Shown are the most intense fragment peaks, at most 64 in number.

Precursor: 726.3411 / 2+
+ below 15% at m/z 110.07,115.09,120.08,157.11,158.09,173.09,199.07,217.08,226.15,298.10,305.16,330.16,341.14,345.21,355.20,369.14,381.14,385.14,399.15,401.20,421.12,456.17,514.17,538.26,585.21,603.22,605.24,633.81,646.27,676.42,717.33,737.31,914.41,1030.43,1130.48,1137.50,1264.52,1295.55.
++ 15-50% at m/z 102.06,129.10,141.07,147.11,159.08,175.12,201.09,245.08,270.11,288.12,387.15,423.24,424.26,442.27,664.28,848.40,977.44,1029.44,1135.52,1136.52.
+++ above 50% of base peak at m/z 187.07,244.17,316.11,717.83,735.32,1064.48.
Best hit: RLEEQEEDTFR (99%)
Elemental formula: C60H94N18O24
Theoretical neutral mass: 1450.6688 Da
Matched intensity: 20%
Cleavages seen: 5 of 10
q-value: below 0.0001
Order not fixed by the main ion series: L2-E7
Fragment matches: 717.83 (prec-NH3 2+); 423.24 (y3); 1029.44 (b8); 175.12 (y1); 102.06 (E immonium); 717.33 (prec-H2O 2+); 120.08 (F immonium); 914.41 (b7); 538.26 (y4); 157.11 (y1-H2O); 158.09 (y1-NH3); 1130.48 (b9); 1295.55 (y10); 305.16 (y2-NH3)

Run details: Organisms in this study: Homo sapiens and Mus musculus. The proteins underwent trypsin digestion. Source instrument: Q Exactive.